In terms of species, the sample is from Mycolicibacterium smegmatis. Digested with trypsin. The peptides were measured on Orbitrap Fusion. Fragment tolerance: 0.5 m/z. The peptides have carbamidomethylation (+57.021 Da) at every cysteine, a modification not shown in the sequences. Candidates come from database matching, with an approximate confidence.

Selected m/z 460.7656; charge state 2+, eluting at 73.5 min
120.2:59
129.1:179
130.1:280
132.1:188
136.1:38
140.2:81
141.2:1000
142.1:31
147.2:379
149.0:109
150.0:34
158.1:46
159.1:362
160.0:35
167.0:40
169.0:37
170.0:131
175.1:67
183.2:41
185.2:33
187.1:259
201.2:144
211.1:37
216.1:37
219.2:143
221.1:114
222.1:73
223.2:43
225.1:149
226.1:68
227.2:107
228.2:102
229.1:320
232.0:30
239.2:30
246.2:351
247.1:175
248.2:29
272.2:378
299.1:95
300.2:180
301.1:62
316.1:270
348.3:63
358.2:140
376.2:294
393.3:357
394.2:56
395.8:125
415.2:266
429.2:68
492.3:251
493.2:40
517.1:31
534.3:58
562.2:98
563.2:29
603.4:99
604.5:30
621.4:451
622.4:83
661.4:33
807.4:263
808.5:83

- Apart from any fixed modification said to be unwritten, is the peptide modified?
  No, there is none to report.

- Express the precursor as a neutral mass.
  A neutral mass of 919.517 Da follows from (m/z − 1.00728) × 2.

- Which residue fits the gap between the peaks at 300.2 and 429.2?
  The two peaks differ by 129.0; this matches glutamate (E), residue mass 129.0.

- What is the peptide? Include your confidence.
  LWEVFVK
Confidence: confident

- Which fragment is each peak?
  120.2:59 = imm F
129.1:179 = y1-H2O
130.1:280 = y1-NH3
132.1:188 = unknown
136.1:38 = unknown
140.2:81 = unknown
141.2:1000 = unknown
142.1:31 = unknown
147.2:379 = y1
149.0:109 = unknown
150.0:34 = unknown
158.1:46 = unknown
159.1:362 = imm W
160.0:35 = unknown
167.0:40 = unknown
169.0:37 = unknown
170.0:131 = unknown
175.1:67 = unknown
183.2:41 = unknown
185.2:33 = unknown
187.1:259 = unknown
201.2:144 = unknown
211.1:37 = unknown
216.1:37 = unknown
219.2:143 = unknown
221.1:114 = unknown
222.1:73 = unknown
223.2:43 = unknown
225.1:149 = unknown
226.1:68 = unknown
227.2:107 = unknown
228.2:102 = unknown
229.1:320 = y2-NH3
232.0:30 = unknown
239.2:30 = unknown
246.2:351 = y2
247.1:175 = unknown
248.2:29 = unknown
272.2:378 = a2
299.1:95 = unknown
300.2:180 = b2
301.1:62 = unknown
316.1:270 = unknown
348.3:63 = unknown
358.2:140 = unknown
376.2:294 = y3-NH3
393.3:357 = y3
394.2:56 = y3 M+1
395.8:125 = unknown
415.2:266 = unknown
429.2:68 = b3
492.3:251 = y4
493.2:40 = y4 M+1
517.1:31 = unknown
534.3:58 = unknown
562.2:98 = unknown
563.2:29 = unknown
603.4:99 = y5-H2O
604.5:30 = y5-H2O M+1
621.4:451 = y5
622.4:83 = y5 M+1
661.4:33 = unknown
807.4:263 = y6
808.5:83 = y6 M+1

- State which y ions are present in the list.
  y1, y2, y3, y4, y5 and y6.